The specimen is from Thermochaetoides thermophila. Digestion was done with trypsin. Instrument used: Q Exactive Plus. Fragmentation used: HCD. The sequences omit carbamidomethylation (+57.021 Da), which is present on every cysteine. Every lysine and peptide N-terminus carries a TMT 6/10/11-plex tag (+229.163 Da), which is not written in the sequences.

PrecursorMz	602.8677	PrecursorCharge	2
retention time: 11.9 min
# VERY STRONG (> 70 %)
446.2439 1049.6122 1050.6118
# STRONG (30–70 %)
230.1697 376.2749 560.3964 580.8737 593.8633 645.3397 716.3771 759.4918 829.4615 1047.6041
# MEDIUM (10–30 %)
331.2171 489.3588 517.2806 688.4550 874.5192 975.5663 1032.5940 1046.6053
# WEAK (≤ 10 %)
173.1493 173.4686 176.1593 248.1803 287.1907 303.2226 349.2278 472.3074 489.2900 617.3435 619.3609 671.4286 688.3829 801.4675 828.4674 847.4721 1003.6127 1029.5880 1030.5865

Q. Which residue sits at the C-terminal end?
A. Lysine (K).

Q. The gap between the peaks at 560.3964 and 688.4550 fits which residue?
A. Gap: 128.0586 | Match: glutamine (Q) | Residue mass: 128.0586

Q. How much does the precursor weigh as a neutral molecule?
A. Take the m/z, subtract 1.00728, multiply what remains by 2, and you get 1203.721 Da.

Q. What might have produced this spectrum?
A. TDAQAIK, confident

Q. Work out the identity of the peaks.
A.
* 230.1697 = intact tag
* 303.2226 = a1
* 331.2171 = b1
* 376.2749 = y1
* 446.2439 = b2
* 489.2900 = a3
* 489.3588 = y2
* 517.2806 = b3
* 560.3964 = y3
* 593.8633 = p-H2O 2+
* 617.3435 = a4
* 645.3397 = b4
* 671.4286 = y4-NH3
* 688.3829 = a5
* 688.4550 = y4
* 716.3771 = b5
* 759.4918 = y5
* 801.4675 = a6
* 829.4615 = b6
* 874.5192 = y6

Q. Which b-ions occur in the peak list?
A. b1, b2, b3, b4, b5 and b6.

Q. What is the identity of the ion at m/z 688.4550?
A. m/z 688.4550 is assigned as y4, that is, the last 4 residues (QAIK), charge 1+.